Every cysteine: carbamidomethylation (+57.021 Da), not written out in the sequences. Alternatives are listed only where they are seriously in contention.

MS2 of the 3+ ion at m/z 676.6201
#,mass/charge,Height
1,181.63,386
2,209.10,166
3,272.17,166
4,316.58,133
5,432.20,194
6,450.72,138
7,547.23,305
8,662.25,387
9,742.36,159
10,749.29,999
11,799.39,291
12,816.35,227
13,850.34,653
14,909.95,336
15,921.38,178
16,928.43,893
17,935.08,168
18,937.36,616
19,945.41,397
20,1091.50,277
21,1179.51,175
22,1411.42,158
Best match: LERDDLGEYSTSDDCPR
Certainty: 90%
Next best: none
Formula: C81H126N24O35S
Mass error: -7.6 ppm
Bond coverage: 10 of 16
Protein's organism: Saccharomyces cerevisiae
Neutral mass: 2026.838 Da
Order taken from the database: L1-L6, P16-R17
Annotated peaks: y2 272.17 | y3 432.20 | y4 547.23 | y5 662.25 | b6 742.36 | y6 749.29 | b7 799.39 | y7 850.34 | b8 928.43 | y8 937.36 | b9 1091.50

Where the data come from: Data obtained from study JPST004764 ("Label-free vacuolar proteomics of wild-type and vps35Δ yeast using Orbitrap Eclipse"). The sample analysed here came from Saccharomyces cerevisiae. The sample: strain: BY4741; material: isolated vacuoles; genotype: vps35 deletion; time: stationary phase. Protease used: trypsin. Fragment spectra were generated by HCD and measured on Orbitrap Eclipse.